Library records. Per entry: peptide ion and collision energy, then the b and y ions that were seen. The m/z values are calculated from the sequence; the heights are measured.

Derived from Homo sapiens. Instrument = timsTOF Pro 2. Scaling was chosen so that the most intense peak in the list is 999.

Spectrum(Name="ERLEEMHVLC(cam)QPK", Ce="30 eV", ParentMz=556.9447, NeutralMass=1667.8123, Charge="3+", masses=np.array([463.213, 528.278, 569.290, 645.339, 657.320]), heights=np.array([346, 999, 260, 456, 173]), assignment=["b7++", "b4+", "b9++", "y5+", "b5+"])

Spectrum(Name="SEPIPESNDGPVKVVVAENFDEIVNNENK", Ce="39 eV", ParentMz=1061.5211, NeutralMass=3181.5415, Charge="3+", masses=np.array([314.135, 427.219, 504.241, 618.284, 774.899, 824.433, 830.437, 924.473, 959.479, 981.002, 1055.029, 1107.574, 1177.063, 1221.575, 1222.559, 1233.605, 1283.140, 1330.146, 1335.618, 1378.672, 1483.741, 1518.725, 1535.697, 1548.790]), heights=np.array([767, 999, 122, 122, 292, 901, 500, 305, 146, 122, 317, 341, 146, 512, 256, 134, 548, 658, 134, 670, 463, 353, 268, 134]), assignment=["b3+", "b4+", "y4+", "y5+", "b15++", "b16++", "y7+", "b18++", "y8+", "y17++", "b20++", "y20++", "b22++", "y10+", "b12+", "b23++", "b24++", "y24++", "y11+", "y25++", "y27++", "b28++", "y13+", "b15+"])

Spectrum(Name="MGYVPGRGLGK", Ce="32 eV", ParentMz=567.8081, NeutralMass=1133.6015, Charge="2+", masses=np.array([352.133, 587.362, 684.415, 783.484, 1003.568]), heights=np.array([216, 232, 999, 112, 80]), assignment=["b3+", "y6+", "y7+", "y8+", "y10+"])

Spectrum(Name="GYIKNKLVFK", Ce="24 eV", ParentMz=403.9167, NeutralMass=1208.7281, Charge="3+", masses=np.array([294.181, 352.708, 393.250, 438.787, 506.334, 576.314, 634.429, 748.472, 876.567]), heights=np.array([347, 787, 271, 999, 237, 457, 449, 406, 93]), assignment=["y2+", "b6++", "y3+", "y7++", "y4+", "b5+", "y5+", "y6+", "y7+"])

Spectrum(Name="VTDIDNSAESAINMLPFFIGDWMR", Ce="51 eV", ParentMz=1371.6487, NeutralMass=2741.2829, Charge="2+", masses=np.array([306.159, 664.287, 1168.561, 1281.645, 1526.728]), heights=np.array([586, 280, 999, 280, 320]), assignment=["y2+", "y5+", "y9+", "y10+", "y12+"])

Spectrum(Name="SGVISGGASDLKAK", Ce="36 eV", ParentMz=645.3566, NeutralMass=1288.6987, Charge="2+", masses=np.array([244.129, 346.245, 357.213, 459.329, 558.288, 574.356, 661.388, 716.357, 732.425, 789.446, 846.468, 933.500, 1046.584, 1145.652]), heights=np.array([271, 372, 287, 155, 77, 194, 178, 194, 178, 395, 999, 767, 573, 387]), assignment=["b3+", "y3+", "b4+", "y4+", "b7+", "y5+", "y6+", "b9+", "y7+", "y8+", "y9+", "y10+", "y11+", "y12+"])

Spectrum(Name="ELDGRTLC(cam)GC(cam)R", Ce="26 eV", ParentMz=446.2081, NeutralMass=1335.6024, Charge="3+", masses=np.array([392.171, 490.232, 547.745, 552.202, 766.333]), heights=np.array([355, 384, 999, 298, 221]), assignment=["y3+", "y8++", "y9++", "y4+", "y6+"])

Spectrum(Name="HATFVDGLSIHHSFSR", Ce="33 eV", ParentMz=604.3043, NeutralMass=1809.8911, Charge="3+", masses=np.array([175.119, 262.151, 317.159, 409.219, 464.730, 485.746, 496.251, 542.288, 556.288, 570.799, 628.313, 633.310, 728.336, 751.381, 770.369, 970.485, 1041.536, 1083.569, 1255.618]), heights=np.array([586, 746, 126, 276, 310, 999, 126, 505, 264, 655, 379, 712, 586, 551, 379, 539, 368, 287, 310]), assignment=["y1+", "y2+", "y5++", "y3+", "b9++", "y8++", "y4+", "y9++", "b5+", "y10++", "y11++", "y5+", "b7+", "y13++", "y6+", "y8+", "b10+", "y9+", "y11+"])

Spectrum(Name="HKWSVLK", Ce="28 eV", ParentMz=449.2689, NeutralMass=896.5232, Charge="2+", masses=np.array([266.161, 359.265, 446.297, 452.240, 632.377, 638.341, 751.425, 760.472]), heights=np.array([849, 633, 566, 166, 999, 166, 200, 350]), assignment=["b2+", "y3+", "y4+", "b3+", "y5+", "b5+", "b6+", "y6+"])

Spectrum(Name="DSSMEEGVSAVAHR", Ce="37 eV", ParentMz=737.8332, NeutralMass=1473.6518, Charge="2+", masses=np.array([290.098, 312.178, 383.215, 421.139, 482.283, 550.181, 553.320, 640.353, 679.224, 736.245, 739.421, 796.442, 835.314, 925.485, 1054.528, 1092.451, 1185.568, 1272.600, 1300.547]), heights=np.array([81, 210, 282, 193, 161, 258, 298, 999, 516, 234, 314, 669, 443, 500, 733, 89, 89, 177, 218]), assignment=["b3+", "y2+", "y3+", "b4+", "y4+", "b5+", "y5+", "y6+", "b6+", "b7+", "y7+", "y8+", "b8+", "y9+", "y10+", "b11+", "y11+", "y12+", "b13+"])

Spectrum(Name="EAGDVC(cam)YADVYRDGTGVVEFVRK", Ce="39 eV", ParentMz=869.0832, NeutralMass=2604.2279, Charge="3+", masses=np.array([373.135, 389.235, 402.282, 467.279, 472.204, 517.803, 546.314, 549.351, 632.234, 678.393, 681.878, 763.410, 777.462, 795.298, 812.944, 870.457, 905.976, 933.552, 981.362, 987.508, 1034.599, 1067.523, 1091.621, 1117.057, 1174.571, 1203.081, 1206.648, 1238.600, 1514.622, 1571.643]), heights=np.array([631, 443, 240, 518, 285, 563, 188, 323, 428, 278, 285, 128, 180, 240, 330, 83, 330, 248, 346, 315, 173, 999, 75, 83, 90, 158, 308, 383, 210, 90]), assignment=["b4+", "y6++", "y3+", "y8++", "b5+", "y9++", "y10++", "y4+", "b6+", "y5+", "y12++", "y13++", "y6+", "b7+", "y14++", "y15++", "y16++", "y8+", "b9+", "y17++", "y9+", "y18++", "y10+", "y19++", "y20++", "y21++", "y11+", "y22++", "b13+", "b14+"])

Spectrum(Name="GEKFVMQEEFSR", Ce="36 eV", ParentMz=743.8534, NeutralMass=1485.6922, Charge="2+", masses=np.array([409.219, 462.235, 538.262, 561.303, 667.305, 692.344, 795.363, 926.404, 1025.472, 1172.541, 1225.556, 1300.635]), heights=np.array([408, 689, 366, 155, 619, 366, 478, 520, 999, 689, 619, 295]), assignment=["y3+", "b4+", "y4+", "b5+", "y5+", "b6+", "y6+", "y7+", "y8+", "y9+", "b10+", "y10+"])